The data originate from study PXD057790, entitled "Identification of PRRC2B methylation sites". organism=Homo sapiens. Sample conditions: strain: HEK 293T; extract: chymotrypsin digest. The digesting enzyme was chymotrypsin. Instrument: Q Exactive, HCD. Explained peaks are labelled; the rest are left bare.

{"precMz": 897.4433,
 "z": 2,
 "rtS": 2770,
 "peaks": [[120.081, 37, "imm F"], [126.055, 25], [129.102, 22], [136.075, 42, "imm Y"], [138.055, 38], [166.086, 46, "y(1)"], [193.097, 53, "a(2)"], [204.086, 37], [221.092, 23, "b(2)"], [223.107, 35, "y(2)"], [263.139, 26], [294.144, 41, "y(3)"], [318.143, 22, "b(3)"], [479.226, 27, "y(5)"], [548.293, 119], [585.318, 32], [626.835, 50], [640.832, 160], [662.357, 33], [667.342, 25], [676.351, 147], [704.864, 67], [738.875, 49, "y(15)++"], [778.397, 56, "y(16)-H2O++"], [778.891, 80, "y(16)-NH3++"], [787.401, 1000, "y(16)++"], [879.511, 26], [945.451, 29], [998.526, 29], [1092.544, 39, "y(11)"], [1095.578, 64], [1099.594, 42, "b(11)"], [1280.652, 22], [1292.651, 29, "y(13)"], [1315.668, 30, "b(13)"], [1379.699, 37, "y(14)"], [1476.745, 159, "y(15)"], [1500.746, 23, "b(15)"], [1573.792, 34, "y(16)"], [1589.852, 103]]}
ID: GYPPSSLGRAITDGQAGF 0.99
Modified residues: none
Calculated monoisotopic mass: 1792.8744 Da
Share of listed intensity explained: 64%
Bond coverage: 10 of 17
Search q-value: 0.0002
Protein match: YTH domain-containing family protein 3 (YTHDF3, Q7Z739)
Taxon: Homo sapiens
Observed mass: 1792.872 Da
Order taken from the database: G1-Y2, S6-L7, G8-I11, T12-D13, G14-Q15